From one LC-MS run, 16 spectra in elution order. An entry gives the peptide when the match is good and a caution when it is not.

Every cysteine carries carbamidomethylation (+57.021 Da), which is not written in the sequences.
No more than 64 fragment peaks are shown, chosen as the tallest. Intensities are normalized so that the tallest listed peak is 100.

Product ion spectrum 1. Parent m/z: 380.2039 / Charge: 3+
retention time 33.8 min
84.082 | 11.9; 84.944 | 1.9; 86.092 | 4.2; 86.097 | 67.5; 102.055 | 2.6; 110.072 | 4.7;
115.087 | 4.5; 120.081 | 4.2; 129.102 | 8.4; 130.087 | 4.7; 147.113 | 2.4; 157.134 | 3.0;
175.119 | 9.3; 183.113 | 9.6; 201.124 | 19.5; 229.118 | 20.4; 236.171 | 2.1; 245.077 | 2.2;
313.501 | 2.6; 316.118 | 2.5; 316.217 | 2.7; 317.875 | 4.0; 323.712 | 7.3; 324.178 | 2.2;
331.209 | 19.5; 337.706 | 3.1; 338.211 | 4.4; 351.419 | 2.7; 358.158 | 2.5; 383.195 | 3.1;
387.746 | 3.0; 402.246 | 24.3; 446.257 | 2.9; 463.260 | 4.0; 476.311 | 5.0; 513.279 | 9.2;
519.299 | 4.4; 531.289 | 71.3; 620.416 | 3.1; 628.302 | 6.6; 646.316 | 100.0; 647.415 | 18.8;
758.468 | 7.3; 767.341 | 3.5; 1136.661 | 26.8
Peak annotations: nothing assigned
Sequence: no confident match
Part of the spectrum fits: LDEAGVR, charge 2, m/z 380.20; its peaks: y1+ 175.119, b2+ 229.118, y3+ 331.209, b3+ 358.158, y4+ 402.246, y5+ 531.289, y6+ 646.316

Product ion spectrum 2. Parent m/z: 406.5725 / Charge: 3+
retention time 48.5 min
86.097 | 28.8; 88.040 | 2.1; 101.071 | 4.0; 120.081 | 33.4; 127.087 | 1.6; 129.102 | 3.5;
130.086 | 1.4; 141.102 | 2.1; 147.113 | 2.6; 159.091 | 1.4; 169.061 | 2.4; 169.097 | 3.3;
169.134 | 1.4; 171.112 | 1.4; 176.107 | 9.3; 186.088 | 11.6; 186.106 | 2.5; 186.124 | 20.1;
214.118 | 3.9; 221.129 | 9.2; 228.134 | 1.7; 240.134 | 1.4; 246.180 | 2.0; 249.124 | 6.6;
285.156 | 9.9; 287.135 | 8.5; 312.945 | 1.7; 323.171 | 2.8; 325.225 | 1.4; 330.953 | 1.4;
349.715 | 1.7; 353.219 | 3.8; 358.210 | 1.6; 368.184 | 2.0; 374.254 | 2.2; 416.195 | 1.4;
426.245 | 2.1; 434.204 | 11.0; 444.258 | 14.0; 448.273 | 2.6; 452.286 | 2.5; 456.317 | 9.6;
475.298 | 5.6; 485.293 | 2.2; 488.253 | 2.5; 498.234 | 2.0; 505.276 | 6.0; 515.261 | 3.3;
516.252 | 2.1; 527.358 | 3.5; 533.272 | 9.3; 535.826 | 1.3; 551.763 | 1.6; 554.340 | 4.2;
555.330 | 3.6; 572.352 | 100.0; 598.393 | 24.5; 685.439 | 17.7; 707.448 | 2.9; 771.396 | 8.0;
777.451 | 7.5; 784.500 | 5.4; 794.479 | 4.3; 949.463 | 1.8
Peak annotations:
147.113 → y1+ +K
374.254 → y3+ +AR
475.298 → y4+ +T
572.352 → y5+ +P
685.439 → y6+ +L
784.500 → y7+ +V
485.293 → y9++ +GQ
535.826 → y10++ +T
249.124 → b2+ +FT
434.204 → b4+ +GQ
533.272 → b5+ +V
129.102 → y1-H2O+
130.086 → y1-NH3+
554.340 → y5-H2O+
555.330 → y5-NH3+
448.273 → y8-NH3++
416.195 → b4-H2O+
515.261 → b5-H2O+
516.252 → b5-NH3+
221.129 → a2+
505.276 → a5+
186.088 → GQ internal
228.134 → QV internal
285.156 → GQV internal
287.135 → TGQ internal
426.245 → PTAR internal
86.097 → imm. L/I
101.071 → imm. Q
120.081 → imm. F
Sequence: FTGQVLPTARK (confidence 0.99)

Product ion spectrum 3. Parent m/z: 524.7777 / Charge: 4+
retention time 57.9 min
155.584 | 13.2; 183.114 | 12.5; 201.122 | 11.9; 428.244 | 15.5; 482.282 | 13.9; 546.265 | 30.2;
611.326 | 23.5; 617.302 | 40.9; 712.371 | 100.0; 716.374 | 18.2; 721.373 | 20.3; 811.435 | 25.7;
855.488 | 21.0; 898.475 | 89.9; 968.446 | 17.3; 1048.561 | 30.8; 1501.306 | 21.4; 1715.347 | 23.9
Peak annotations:
482.282 → y4+
611.326 → y5+ +E
712.371 → y6+ +T
811.435 → y7+ +V
898.475 → y8+ +S
721.373 → y13++
183.114 → SI-H2O internal
201.122 → SI internal
Sequence: VNDLRGQSQSISVTEVHAR (confidence 0.90)

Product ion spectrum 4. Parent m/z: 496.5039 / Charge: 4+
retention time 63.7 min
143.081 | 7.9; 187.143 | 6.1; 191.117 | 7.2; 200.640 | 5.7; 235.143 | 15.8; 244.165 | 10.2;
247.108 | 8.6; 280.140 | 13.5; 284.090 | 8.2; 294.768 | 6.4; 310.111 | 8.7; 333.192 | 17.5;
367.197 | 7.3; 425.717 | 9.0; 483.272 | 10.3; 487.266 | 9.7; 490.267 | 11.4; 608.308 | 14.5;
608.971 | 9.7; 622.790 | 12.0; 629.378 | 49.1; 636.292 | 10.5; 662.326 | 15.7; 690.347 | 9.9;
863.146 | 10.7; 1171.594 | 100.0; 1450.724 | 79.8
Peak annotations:
333.192 → y2+ +WK
629.378 → y5+ +PAK
1171.594 → y10+
690.347 → y12++ +AH
1450.724 → y13+ +A
143.081 → b2+ +AA
280.140 → AAH internal
483.272 → PAKW internal
Sequence: AAQYVAAHPGEVCPAKWK (confidence 0.90)

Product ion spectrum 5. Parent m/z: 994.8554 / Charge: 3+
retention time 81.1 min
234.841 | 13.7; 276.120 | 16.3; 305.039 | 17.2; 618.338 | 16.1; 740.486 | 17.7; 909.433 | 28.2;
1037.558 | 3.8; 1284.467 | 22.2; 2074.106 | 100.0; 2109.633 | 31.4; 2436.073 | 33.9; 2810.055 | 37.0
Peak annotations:
276.120 → y2+ +QE
909.433 → y8+
2074.106 → b19+
1037.558 → b19++
Sequence: LSELEARDKPEEVKPAPAIPPVDPQQE (confidence 0.60); other (confidence 0.40)

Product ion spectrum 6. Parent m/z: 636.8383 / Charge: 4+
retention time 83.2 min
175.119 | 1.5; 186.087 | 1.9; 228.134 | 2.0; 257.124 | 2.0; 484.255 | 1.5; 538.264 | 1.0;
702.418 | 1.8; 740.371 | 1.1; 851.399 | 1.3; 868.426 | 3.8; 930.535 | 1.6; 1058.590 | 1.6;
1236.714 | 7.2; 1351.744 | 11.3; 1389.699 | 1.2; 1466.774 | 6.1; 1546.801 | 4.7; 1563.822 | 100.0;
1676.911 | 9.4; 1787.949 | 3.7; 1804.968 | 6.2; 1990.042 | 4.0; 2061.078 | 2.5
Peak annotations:
175.119 → y1+ +R
1236.714 → y10+
1351.744 → y11+ +D
1466.774 → y12+ +D
1563.822 → y13+ +P
1676.911 → y14+ +L
1804.968 → y15+ +Q
1990.042 → y17+ +GQ
2061.078 → y18+ +A
228.134 → b2+ +LN
484.255 → b5+ +AGQ
740.371 → b8+ +AGQ
868.426 → b9+ +Q
1546.801 → y13-NH3+
1787.949 → y15-NH3+
538.264 → b6-NH3+
851.399 → b9-NH3+
186.087 → NA internal
257.124 → QQ internal
Sequence: LNAGQAGQQLPDDATLRHQILER (confidence 0.90)

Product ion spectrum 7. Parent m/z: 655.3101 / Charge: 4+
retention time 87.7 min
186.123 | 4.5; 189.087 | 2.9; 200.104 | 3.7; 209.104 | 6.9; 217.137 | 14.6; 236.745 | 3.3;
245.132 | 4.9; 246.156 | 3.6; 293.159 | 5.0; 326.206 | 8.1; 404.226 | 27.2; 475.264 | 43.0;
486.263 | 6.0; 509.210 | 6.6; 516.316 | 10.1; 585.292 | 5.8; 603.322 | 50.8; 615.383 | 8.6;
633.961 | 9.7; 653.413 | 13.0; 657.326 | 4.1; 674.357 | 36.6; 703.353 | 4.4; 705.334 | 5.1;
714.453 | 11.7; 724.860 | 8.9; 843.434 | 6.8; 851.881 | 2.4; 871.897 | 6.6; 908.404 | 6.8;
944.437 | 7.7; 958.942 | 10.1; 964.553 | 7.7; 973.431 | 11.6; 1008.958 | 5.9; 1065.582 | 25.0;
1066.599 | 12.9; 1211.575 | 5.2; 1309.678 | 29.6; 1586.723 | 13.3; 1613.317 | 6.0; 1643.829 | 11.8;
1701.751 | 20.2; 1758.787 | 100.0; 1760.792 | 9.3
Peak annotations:
246.156 → y2+ +AR
404.226 → y4+ +GT
475.264 → y5+ +A
603.322 → y6+ +Q
674.357 → y7+ +A
209.104 → b2+ +HA
509.210 → b5+ +DNA
1586.723 → b15+
1701.751 → b16+ +D
1758.787 → b17+ +G
293.159 → y6-H2O++
657.326 → y7-NH3+
705.334 → b7-H2O+
200.104 → AQ internal
Sequence: HADNALTFGPRDGYADGWAQAGTAR (confidence 0.90)
Another precursor seems to contribute: IMTSYVVGQALK, charge 2, m/z 655.36; its peaks: b2+ 245.132, y5+ 516.316, y6+ 615.383, y7+ 714.453, y9+ 964.553

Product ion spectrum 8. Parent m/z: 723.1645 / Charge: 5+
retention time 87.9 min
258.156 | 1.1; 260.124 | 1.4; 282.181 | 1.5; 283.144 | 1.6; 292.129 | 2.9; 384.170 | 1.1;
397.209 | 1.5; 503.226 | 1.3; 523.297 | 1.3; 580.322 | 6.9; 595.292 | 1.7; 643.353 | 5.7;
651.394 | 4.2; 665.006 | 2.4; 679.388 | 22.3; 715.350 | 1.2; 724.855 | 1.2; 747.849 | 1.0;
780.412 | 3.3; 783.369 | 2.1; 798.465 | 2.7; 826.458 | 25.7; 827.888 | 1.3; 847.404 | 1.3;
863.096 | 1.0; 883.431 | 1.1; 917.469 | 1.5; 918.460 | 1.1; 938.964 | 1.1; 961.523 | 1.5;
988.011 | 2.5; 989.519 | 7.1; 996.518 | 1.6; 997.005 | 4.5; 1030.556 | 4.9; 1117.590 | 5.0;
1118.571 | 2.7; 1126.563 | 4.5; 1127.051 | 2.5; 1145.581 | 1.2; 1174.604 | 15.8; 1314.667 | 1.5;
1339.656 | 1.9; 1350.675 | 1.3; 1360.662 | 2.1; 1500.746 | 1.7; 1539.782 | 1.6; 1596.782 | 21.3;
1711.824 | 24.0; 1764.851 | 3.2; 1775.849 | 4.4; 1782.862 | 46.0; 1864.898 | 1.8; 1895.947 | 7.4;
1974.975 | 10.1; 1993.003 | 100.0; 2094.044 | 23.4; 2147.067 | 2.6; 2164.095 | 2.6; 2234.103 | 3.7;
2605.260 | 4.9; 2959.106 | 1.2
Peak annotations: nothing assigned
Sequence: unknown

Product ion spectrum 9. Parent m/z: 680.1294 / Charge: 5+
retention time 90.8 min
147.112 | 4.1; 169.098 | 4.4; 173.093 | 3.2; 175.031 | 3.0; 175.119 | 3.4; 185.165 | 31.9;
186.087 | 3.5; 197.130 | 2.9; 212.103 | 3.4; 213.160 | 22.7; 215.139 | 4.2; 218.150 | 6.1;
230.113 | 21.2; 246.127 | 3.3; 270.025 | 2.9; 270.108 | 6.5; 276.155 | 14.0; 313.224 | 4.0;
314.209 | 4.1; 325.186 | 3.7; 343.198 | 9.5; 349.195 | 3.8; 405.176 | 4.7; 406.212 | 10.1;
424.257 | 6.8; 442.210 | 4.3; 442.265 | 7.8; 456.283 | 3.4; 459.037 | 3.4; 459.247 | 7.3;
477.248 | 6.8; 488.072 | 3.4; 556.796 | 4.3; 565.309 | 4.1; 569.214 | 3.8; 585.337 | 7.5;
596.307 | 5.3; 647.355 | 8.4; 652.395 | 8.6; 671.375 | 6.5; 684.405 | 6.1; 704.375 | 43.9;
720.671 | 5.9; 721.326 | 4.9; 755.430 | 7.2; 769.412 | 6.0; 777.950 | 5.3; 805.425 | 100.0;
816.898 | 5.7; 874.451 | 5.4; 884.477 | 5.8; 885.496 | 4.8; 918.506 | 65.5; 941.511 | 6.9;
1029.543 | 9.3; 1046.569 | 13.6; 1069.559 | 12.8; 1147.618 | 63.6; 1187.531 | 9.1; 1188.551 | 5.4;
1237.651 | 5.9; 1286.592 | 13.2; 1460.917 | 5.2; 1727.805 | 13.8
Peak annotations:
175.119 → y1+ +R
459.247 → y3+ +HF
596.307 → y4+ +H
1187.531 → y9+
1286.592 → y10+ +V
1727.805 → y14+
720.671 → y18+++
585.337 → b5+
684.405 → b6+ +V
755.430 → b7+ +A
884.477 → b8+ +E
941.511 → b9+ +G
1069.559 → b10+ +Q
1237.651 → b12+ +PA
Sequence: SRLVEVAEGQPAPGDYPACLVANENYHHFR (confidence 0.90)
Another precursor seems to contribute: VITQLTGGLAGMAK, charge 2, m/z 680.39; its peaks: y1+ 147.112, b2+ 213.160, y2+ 218.150, b3+ 314.209, y4+ 406.212, b4+ 442.265, y5+ 477.248, y7+ 647.355, y8+ 704.375, y9+ 805.425, y10+ 918.506, y11+ 1046.569, y12+ 1147.618

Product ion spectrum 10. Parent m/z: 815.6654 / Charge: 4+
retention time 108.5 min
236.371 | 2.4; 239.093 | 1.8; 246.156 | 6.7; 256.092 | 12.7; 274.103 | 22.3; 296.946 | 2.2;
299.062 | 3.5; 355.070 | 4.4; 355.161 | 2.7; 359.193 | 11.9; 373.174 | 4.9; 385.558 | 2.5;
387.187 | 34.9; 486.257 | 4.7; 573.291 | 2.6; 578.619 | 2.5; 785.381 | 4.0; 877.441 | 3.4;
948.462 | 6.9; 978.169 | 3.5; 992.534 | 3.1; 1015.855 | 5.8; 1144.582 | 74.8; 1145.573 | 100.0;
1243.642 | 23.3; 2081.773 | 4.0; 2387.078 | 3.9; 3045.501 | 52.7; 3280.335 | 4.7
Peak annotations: nothing assigned
Sequence: no reliable match
Part of the spectrum fits: DSAIVPVYYYVNAR, charge 2, m/z 815.42; its peaks: y2+ 246.156, b3+ 274.103, b4+ 387.187, b5+ 486.257, y7+ 948.462, y9+ 1144.582, y10+ 1243.642

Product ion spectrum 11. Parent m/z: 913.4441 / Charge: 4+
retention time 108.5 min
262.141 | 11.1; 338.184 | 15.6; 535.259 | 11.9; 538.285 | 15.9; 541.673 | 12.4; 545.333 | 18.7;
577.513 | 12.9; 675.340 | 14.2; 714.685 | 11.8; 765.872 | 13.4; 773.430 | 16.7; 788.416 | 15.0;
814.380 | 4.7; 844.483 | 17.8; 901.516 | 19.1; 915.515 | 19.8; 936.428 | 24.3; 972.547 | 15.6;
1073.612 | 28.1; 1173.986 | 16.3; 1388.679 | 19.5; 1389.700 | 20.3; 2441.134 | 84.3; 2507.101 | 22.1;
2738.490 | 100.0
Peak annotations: nothing assigned
Sequence: unassigned

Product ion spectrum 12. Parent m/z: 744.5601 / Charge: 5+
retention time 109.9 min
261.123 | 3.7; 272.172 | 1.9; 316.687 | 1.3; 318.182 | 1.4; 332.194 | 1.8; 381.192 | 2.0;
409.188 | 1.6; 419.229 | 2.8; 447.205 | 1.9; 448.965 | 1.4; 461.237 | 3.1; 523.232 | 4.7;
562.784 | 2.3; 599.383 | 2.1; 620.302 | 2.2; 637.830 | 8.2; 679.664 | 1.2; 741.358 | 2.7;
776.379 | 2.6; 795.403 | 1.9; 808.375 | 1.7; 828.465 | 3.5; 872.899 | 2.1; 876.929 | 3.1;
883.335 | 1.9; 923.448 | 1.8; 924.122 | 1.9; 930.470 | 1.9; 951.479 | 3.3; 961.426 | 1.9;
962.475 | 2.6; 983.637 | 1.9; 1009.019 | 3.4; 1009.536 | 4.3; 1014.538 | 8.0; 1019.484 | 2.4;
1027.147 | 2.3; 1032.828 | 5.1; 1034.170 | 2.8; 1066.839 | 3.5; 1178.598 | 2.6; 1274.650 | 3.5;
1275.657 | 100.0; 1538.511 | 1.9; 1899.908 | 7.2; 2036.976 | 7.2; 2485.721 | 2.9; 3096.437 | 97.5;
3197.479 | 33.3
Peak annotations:
332.194 → y3+ +GQK
461.237 → y4+ +E
776.379 → y7+ +SLD
562.784 → y10++ +GYK
620.302 → y11++ +D
741.358 → y13++ +QN
876.929 → y16++ +SAI
1899.908 → y17+ +F
2036.976 → y18+ +H
679.664 → y18+++
3096.437 → y28+
1032.828 → y28+++
3197.479 → y29+ +T
409.188 → b4+
381.192 → a4+
318.182 → GFI internal
419.229 → GFIT internal
Sequence: GFGFITPDDGSKDVFVHFSAIQNDGYKSLDEGQK (confidence 0.90)

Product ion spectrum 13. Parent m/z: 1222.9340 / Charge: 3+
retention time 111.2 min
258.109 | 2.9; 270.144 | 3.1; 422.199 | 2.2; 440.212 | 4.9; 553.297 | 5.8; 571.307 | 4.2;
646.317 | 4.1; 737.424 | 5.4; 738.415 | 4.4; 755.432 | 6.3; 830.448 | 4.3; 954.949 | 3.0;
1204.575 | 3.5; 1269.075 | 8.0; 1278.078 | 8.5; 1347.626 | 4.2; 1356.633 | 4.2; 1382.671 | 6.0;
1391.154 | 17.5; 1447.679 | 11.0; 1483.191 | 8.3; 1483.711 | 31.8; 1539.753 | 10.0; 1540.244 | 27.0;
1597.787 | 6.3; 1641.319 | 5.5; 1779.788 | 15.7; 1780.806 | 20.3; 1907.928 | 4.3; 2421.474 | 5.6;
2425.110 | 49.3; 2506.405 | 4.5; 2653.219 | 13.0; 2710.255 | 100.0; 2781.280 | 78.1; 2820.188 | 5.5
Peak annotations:
830.448 → y7+
1204.575 → y10+ +MNE
1779.788 → y15+
1907.928 → y16+ +K
2425.110 → y20+
2653.219 → y22+ +VE
2710.255 → y23+ +G
2781.280 → y24+ +A
1391.154 → y24++
1447.679 → y25++ +I
1483.191 → y26++ +A
1539.753 → y27++ +L
1269.075 → y21-NH3++
258.109 → b3-H2O+
571.307 → b6-H2O+
755.432 → b8-H2O+
646.317 → PYQEK internal
1540.244 → y27++ isotope
1780.806 → y15+ isotope
Sequence: TSSLSILAIAGVEPYQEKPGEEYMNEAQLSHFK (confidence 0.90)

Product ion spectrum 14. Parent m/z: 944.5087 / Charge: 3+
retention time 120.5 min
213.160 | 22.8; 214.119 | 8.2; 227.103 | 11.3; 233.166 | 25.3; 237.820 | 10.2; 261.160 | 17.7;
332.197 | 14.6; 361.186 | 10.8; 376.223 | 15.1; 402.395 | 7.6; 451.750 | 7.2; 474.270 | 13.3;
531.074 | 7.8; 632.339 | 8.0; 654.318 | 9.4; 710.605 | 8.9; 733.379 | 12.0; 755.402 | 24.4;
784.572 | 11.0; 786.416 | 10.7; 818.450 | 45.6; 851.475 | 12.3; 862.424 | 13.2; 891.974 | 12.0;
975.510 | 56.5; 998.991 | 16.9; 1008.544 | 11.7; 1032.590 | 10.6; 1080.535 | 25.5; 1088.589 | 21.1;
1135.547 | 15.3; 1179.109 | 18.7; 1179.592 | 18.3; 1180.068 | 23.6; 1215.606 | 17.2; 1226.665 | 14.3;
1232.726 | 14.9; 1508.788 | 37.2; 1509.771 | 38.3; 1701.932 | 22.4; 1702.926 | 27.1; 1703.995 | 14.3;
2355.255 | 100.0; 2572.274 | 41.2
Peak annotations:
818.450 → y7+
1032.590 → y9+ +LT
1701.932 → y15+
851.475 → y15++
1008.544 → y18++ +AEN
2355.255 → y21+ +PEI
213.160 → b2+ +VL
376.223 → b3+ +Y
1702.926 → y15+ isotope
Sequence: VLYTPEIAENPQMLSLLTPFQNKGK (confidence 0.90)
Another precursor seems to contribute: FIAAAAQYTDGVDPWHILETGGTEIR, charge 3, m/z 944.47; its peaks: b2+ 261.160, b3+ 332.197, b5+ 474.270, y6+ 632.339, y8+ 862.424, y9+ 975.510, y13+ 1508.788

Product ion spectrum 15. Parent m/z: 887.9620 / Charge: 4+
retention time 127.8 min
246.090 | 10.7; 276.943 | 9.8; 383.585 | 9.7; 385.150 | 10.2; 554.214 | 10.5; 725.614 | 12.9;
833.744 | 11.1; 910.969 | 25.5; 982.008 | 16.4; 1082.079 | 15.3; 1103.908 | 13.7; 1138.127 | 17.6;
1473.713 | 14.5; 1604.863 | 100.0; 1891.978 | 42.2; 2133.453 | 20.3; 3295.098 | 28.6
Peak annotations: nothing assigned
Sequence: no confident match

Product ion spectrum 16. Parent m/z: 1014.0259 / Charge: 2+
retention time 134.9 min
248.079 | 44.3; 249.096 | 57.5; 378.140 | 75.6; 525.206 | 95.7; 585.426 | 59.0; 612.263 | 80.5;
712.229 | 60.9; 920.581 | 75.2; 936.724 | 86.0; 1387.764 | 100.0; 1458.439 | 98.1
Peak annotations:
249.096 → b2+ +[Gln->pyro-Glu]-QH
378.140 → b3+ +E
525.206 → b4+ +F
Sequence: [Gln->pyro-Glu]-QHEFSQATGELTALLSAIK (confidence 0.35); other (confidence 0.65)

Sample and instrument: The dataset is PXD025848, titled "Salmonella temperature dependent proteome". Origin (species): Salmonella enterica subsp. enterica serovar Typhimurium str. 14028S. Sample details: strain: 14028s (NCTC 12023); genotype: wild type; material: whole cell lysate; treatment: growth temperature 20 °C; medium: LB medium. Protease used: trypsin. The experiment used Q Exactive as its mass spectrometer.